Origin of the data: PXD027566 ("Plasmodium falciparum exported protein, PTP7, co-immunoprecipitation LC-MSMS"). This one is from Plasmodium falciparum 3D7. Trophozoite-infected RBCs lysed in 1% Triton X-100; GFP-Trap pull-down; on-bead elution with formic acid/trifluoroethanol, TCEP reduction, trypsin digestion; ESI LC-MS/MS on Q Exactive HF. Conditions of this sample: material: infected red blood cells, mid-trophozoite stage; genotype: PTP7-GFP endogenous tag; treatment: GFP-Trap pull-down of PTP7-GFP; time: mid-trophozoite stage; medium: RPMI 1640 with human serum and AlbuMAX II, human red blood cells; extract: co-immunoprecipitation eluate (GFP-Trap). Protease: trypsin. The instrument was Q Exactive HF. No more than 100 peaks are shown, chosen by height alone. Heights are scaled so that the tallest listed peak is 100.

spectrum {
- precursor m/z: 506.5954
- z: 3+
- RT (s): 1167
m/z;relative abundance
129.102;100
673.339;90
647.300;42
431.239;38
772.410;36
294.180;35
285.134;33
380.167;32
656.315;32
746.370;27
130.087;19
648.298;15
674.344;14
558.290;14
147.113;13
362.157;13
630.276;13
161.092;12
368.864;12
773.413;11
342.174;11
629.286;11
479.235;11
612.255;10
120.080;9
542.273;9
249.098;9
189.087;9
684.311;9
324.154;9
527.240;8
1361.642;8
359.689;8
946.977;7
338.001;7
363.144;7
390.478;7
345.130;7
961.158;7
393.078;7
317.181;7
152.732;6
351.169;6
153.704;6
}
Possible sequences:
* TSKESNVVNQHFK 0.99
Calculated monoisotopic mass: 1516.7634 Da
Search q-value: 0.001
Species: Plasmodium falciparum
Fragment ions: y1-H2O = 129.102, y5 = 673.339, b6 = 647.300, y3 = 431.239, y6 = 772.410, y2 = 294.180, internal HF = 285.134, internal NQH = 380.167, y5-NH3 = 656.315, b7 = 746.370, y1-NH3 = 130.087, b6 iso1 = 648.298, y5 iso1 = 674.344, y1 = 147.113, b6-NH3 = 630.276, a2 = 161.092, y6 iso1 = 773.413, internal VNQ = 342.174, b6-H2O = 629.286, internal VNQH = 479.235, imm F = 120.080, y4-NH3 = 542.273, b2 = 189.087, b6(2+) = 324.154, internal NQHF = 527.240, b3 = 317.181